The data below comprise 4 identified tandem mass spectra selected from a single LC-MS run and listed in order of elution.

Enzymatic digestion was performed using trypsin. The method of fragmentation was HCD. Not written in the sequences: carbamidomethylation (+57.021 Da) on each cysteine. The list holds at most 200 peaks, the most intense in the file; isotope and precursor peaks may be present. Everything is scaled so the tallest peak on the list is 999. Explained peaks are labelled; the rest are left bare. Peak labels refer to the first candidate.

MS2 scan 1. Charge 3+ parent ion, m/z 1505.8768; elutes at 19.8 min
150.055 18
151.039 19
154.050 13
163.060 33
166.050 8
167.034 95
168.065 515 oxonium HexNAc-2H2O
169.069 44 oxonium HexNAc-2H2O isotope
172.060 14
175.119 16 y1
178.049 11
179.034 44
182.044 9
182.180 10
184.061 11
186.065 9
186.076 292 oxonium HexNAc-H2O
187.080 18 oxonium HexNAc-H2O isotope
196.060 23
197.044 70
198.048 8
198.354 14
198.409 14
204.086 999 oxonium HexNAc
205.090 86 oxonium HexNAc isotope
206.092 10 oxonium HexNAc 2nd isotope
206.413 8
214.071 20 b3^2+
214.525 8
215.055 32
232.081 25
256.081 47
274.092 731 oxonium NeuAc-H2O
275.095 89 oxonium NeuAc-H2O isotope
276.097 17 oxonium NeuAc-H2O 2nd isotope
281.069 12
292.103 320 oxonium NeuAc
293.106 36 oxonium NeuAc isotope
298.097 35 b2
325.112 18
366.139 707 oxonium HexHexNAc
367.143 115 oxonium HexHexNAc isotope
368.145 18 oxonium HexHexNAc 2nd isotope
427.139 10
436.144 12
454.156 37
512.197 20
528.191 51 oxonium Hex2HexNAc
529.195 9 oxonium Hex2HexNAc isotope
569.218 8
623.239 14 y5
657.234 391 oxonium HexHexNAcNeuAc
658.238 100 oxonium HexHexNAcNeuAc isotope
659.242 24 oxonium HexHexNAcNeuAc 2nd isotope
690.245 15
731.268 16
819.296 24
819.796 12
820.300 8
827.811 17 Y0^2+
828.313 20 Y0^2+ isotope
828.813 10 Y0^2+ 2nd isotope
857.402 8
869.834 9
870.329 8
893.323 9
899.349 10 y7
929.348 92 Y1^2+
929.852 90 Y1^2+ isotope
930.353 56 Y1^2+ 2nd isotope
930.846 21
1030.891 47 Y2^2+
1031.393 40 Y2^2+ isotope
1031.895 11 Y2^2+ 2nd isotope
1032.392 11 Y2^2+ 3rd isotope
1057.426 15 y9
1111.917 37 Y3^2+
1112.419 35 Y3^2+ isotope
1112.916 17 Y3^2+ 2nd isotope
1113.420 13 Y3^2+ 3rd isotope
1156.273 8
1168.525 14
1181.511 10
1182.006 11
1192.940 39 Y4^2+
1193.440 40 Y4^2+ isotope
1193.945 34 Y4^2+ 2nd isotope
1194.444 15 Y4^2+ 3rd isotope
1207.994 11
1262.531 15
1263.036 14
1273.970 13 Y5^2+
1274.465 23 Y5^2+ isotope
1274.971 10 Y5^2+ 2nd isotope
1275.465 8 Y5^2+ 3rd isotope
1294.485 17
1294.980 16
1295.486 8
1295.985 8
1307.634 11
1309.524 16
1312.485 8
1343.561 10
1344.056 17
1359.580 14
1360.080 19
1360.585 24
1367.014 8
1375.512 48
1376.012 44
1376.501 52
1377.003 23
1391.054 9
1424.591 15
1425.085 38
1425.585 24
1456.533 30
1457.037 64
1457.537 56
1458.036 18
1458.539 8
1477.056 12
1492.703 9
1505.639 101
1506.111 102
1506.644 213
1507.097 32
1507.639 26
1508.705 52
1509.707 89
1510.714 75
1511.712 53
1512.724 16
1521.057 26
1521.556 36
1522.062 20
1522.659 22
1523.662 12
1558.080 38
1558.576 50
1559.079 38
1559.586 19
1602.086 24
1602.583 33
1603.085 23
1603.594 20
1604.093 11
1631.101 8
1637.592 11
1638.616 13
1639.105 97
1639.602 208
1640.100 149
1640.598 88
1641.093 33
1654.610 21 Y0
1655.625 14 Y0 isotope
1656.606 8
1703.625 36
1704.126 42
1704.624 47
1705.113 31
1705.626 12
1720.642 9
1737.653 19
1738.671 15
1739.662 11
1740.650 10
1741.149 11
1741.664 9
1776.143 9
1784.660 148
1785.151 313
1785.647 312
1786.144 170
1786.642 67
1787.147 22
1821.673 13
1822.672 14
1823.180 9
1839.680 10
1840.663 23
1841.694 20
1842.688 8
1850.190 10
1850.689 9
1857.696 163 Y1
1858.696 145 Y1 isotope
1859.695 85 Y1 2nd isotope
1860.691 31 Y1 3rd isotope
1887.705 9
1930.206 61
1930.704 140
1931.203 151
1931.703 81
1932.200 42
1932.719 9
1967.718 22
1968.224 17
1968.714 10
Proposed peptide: CHEGNGTFECGACR with an N-glycan of about 2861 Da, composition not settled
Est. probability: 0.90
Neutral mass: 4514.609 Da

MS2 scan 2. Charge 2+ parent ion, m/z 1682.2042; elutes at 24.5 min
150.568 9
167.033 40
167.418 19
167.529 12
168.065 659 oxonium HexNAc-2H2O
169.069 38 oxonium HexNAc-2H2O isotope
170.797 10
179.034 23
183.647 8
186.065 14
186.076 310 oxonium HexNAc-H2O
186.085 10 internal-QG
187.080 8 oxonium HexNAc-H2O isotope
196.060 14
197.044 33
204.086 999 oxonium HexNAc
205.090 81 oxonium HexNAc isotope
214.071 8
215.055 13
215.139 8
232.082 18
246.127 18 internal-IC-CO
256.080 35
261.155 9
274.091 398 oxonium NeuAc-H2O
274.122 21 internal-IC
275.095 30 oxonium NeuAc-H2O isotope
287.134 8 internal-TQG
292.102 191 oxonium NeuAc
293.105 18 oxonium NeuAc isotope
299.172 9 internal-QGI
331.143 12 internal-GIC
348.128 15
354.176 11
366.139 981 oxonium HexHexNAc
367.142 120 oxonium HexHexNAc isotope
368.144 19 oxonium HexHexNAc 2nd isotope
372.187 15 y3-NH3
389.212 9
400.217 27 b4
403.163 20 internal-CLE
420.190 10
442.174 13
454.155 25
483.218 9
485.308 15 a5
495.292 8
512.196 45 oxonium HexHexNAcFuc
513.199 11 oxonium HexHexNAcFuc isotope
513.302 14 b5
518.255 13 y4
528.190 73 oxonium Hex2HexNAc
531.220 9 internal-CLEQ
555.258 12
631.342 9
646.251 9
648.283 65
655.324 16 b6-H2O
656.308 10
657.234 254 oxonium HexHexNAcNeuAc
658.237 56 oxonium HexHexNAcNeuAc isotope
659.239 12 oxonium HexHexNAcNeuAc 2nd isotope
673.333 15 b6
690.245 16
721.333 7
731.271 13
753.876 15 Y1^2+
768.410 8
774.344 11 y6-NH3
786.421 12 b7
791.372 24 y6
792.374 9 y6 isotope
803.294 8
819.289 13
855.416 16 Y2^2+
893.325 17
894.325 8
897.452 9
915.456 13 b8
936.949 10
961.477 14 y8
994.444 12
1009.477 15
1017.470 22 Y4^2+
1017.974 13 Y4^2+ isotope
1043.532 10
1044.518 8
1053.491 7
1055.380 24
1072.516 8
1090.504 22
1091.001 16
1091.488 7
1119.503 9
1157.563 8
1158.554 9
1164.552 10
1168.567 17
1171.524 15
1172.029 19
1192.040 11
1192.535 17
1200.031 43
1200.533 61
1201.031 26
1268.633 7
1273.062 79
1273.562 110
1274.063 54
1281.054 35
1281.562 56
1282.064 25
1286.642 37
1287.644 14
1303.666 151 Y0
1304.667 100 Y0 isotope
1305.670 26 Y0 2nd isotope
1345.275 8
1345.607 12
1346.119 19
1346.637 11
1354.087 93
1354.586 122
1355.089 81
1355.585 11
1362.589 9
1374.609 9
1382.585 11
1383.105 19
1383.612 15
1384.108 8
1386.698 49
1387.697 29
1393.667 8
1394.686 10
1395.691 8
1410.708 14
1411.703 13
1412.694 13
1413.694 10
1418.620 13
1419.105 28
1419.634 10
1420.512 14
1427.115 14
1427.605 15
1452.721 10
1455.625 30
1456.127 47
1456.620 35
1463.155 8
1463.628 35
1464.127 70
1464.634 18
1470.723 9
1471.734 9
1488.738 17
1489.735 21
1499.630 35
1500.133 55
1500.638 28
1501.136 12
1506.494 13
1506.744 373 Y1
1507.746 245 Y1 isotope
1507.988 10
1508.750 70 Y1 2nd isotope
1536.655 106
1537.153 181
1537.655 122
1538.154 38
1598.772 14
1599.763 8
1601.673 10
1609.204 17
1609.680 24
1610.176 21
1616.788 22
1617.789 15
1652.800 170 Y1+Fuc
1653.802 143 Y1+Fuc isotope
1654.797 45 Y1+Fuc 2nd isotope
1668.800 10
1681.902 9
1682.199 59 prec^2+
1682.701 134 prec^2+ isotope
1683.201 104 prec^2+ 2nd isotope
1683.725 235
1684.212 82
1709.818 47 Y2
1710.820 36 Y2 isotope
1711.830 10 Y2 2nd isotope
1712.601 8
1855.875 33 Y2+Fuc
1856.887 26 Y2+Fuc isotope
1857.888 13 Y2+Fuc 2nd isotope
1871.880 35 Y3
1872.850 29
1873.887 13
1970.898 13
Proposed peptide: LTQGICLEQN[Glycan:HexNAc4Hex5Fuc1NeuAc1]K
Est. probability: 0.90
Monoisotopic mass: 3362.3951 Da | Neutral mass: 3362.394 Da

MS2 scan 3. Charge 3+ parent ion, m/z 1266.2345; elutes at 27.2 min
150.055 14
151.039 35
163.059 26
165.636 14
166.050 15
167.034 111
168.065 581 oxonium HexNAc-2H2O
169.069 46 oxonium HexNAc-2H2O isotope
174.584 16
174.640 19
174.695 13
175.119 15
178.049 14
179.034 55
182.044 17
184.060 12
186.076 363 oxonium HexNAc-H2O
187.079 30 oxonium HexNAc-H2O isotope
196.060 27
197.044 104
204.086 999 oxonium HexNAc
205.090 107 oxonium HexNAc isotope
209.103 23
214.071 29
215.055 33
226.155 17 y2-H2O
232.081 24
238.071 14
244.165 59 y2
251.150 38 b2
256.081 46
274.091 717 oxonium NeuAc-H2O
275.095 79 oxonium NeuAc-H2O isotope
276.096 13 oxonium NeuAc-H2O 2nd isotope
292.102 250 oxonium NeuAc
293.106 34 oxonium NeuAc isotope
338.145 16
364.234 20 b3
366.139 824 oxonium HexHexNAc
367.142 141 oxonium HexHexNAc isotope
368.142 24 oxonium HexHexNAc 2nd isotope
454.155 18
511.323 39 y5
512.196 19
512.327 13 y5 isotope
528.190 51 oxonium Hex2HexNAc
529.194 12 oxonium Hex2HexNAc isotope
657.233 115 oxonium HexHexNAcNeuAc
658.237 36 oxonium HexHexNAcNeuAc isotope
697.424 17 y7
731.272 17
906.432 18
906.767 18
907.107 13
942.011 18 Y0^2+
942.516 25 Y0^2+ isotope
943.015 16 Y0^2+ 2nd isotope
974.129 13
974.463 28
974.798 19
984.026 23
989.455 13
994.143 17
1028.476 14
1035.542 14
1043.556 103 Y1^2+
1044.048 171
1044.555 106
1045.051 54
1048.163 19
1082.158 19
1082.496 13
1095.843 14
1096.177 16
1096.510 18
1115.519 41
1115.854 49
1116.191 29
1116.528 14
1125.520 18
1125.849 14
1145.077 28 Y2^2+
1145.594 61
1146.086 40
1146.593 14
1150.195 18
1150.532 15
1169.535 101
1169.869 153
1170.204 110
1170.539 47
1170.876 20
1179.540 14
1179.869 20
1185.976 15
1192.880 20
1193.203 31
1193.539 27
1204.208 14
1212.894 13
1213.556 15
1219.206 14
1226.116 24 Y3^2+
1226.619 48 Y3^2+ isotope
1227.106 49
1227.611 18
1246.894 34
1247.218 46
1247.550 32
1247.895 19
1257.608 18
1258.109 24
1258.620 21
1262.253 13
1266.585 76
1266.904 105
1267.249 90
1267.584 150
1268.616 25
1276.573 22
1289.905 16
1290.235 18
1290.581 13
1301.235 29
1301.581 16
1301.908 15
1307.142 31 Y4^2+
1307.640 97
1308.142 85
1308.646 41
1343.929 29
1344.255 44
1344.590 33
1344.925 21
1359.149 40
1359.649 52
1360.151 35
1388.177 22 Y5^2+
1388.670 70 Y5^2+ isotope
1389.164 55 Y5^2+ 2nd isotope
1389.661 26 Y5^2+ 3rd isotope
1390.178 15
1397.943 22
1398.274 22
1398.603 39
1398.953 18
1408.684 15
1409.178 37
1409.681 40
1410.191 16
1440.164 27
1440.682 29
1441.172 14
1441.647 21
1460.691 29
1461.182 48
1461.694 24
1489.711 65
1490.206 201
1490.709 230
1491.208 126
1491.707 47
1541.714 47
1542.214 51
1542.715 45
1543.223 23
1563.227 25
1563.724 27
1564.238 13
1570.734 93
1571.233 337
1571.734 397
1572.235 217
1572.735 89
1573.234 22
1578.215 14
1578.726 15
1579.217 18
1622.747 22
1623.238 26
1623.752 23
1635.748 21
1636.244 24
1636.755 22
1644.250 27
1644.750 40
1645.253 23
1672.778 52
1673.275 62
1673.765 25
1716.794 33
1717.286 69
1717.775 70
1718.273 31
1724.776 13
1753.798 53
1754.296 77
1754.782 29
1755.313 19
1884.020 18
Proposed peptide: LHINHNNLTESVGPLPK with an N-glycan of about 1914 Da, composition not settled
Est. probability: 0.90
Neutral mass: 3795.682 Da

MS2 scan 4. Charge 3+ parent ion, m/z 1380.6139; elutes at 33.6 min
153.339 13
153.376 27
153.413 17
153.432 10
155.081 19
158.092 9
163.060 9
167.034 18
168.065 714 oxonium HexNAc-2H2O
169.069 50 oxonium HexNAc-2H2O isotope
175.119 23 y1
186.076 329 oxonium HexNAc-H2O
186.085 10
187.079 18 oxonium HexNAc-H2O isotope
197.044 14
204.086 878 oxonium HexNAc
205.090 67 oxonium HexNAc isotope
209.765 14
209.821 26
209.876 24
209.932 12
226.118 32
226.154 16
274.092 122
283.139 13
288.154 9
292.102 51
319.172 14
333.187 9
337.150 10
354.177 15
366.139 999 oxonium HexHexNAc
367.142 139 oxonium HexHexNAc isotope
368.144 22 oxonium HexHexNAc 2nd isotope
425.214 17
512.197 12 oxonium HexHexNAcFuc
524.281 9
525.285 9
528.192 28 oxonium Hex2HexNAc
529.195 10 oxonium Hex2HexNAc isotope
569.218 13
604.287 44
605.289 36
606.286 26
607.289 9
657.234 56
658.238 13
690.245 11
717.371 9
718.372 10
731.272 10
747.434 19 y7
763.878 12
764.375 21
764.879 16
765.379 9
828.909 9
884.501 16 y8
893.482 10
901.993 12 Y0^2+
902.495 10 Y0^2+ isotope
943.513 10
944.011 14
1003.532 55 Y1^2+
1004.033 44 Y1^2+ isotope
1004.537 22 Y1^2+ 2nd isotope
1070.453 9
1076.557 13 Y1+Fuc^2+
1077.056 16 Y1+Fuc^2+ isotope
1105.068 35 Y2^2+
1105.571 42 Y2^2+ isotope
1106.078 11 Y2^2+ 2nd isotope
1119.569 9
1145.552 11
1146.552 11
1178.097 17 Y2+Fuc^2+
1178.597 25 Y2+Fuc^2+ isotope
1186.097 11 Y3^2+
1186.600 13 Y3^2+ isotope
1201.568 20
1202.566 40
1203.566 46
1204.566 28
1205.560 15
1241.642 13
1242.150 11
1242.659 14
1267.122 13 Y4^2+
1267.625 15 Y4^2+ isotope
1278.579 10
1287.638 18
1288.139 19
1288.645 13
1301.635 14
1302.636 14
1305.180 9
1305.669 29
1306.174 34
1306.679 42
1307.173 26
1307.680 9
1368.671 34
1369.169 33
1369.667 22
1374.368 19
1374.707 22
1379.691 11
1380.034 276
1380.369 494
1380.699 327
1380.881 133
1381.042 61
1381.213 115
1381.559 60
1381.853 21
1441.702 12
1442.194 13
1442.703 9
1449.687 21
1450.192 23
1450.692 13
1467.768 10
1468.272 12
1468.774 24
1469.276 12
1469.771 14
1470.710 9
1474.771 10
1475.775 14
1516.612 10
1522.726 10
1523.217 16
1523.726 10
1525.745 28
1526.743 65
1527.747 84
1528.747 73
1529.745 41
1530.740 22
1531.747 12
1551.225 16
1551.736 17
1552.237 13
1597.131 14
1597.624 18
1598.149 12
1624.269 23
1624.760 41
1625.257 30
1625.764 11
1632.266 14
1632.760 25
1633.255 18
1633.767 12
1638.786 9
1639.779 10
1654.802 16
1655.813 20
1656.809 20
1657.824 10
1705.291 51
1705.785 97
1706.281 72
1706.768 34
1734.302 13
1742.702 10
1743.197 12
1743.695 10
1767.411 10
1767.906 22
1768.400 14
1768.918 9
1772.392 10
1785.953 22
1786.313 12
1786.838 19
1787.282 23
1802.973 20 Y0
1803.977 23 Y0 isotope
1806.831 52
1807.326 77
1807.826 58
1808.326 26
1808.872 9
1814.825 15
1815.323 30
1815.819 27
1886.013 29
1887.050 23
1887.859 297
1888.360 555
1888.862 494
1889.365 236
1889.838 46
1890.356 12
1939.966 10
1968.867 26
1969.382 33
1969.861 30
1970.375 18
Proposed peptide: SVTLQIYNHSLTLSAR plus an N-glycan near 2337 Da; its composition is open
Est. probability: 0.90
Neutral mass: 4138.820 Da